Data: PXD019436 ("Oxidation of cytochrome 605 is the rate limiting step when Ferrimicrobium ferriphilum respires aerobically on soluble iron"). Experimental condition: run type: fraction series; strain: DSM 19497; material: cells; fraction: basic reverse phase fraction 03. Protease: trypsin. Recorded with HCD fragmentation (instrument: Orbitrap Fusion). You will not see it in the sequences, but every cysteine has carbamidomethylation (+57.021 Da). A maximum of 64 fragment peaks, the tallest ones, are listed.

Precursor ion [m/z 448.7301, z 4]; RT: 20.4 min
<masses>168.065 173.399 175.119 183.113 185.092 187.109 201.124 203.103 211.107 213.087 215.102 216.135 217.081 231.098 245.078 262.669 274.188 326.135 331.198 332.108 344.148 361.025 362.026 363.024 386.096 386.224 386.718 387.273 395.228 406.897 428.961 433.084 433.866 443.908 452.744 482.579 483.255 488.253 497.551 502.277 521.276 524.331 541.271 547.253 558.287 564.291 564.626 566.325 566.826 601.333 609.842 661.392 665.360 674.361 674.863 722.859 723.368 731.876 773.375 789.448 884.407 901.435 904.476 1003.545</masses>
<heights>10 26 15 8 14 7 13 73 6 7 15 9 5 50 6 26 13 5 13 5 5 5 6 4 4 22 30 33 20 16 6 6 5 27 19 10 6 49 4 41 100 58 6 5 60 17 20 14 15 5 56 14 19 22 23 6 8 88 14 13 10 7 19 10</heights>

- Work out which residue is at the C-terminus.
  R, arginine.

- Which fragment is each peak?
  [(175.119, "y1"), (274.188, "y2"), (387.273, "y3"), (524.331, "y4"), (262.669, "y4 2+"), (661.392, "y5"), (331.198, "y5 2+"), (789.448, "y6"), (395.228, "y6 2+"), (904.476, "y7"), (452.744, "y7 2+"), (1003.545, "y8"), (502.277, "y8 2+"), (566.325, "y9 2+"), (609.842, "y10 2+"), (406.897, "y10 3+"), (674.361, "y11 2+"), (731.876, "y12 2+"), (488.253, "y12 3+"), (521.276, "y13 3+"), (564.291, "y14 3+"), (231.098, "b2"), (386.718, "y6-NH3 2+"), (601.333, "y10-NH3 2+"), (665.360, "y11-H2O 2+"), (723.368, "y12-NH3 2+"), (213.087, "b2-H2O"), (203.103, "a2"), (187.109, "int(VD-CO)"), (215.102, "int(VD)"), (216.135, "int(SK)"), (217.081, "int(ES)"), (245.078, "int(DE)"), (326.135, "int(EVD-H2O)"), (332.108, "int(DES)"), (344.148, "int(EVD)"), (564.626, "y14 3+ isotope"), (566.826, "y9 2+ isotope"), (674.863, "y11 2+ isotope")]

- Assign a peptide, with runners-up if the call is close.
  TEVDESKVDQHHIVR
Conf.: 99%

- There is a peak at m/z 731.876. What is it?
  m/z 731.876 corresponds to y12 2+, i.e. the last 12 residues (DESKVDQHHIVR), charge 2+.

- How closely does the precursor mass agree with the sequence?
  Calculated m/z: 448.7301; error: +0.1 ppm.

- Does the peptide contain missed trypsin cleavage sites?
  Yes; the enzyme missed 1, after K7.